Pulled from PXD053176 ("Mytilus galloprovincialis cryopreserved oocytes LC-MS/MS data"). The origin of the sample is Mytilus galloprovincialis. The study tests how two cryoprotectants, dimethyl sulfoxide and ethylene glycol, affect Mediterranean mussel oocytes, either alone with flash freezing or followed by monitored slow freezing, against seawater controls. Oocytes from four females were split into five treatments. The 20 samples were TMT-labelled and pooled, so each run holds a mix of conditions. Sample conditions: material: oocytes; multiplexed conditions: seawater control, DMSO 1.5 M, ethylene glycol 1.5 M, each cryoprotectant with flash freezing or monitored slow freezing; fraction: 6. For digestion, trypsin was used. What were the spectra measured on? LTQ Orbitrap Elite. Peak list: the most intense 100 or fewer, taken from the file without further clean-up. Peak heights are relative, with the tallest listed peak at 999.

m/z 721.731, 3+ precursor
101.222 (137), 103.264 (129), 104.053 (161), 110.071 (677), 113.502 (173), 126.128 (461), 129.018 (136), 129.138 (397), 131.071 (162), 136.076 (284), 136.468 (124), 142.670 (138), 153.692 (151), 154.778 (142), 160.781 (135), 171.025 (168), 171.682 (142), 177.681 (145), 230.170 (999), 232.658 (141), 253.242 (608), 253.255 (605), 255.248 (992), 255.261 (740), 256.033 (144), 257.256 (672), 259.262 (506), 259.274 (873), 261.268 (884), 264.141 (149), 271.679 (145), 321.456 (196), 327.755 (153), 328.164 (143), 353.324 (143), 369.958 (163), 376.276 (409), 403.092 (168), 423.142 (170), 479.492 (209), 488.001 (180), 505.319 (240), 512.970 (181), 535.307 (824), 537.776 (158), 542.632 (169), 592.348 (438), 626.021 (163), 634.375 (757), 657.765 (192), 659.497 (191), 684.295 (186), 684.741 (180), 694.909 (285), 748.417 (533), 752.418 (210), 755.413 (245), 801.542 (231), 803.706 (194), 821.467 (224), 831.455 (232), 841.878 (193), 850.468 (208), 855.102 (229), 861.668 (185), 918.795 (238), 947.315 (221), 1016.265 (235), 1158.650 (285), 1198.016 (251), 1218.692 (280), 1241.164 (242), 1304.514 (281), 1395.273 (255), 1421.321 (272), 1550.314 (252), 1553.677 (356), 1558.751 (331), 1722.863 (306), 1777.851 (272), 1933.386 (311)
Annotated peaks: {"376.276": "y1 +K[+229.1629]", "505.319": "y2 +E", "592.348": "y3 +S", "755.413": "y4 +Y", "535.307": "b3 +[+229.1629]-YAA", "634.375": "b4 +V", "748.417": "b5 +N", "831.455": "b6-H2O", "104.053": "immonium M", "136.076": "immonium Y", "230.170": "intact tag", "126.128": "tag reporter", "129.138": "tag reporter"}
Peptide matches:
1. [+229.1629]-YAAVNTLMLTTYSEK[+229.1629] - 99%
PTMs: a TMT 6/10/11-plex tag on the N-terminus and a TMT 6/10/11-plex tag on K15; Formula: C92[13C]8H161N19[15N]2O29S; Calculated mass: 2162.1699 Da; Share of listed intensity explained: 25%; Bonds covered: 7 of 14; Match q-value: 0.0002; Stretches of unproven order: Y1-A3, T6-T11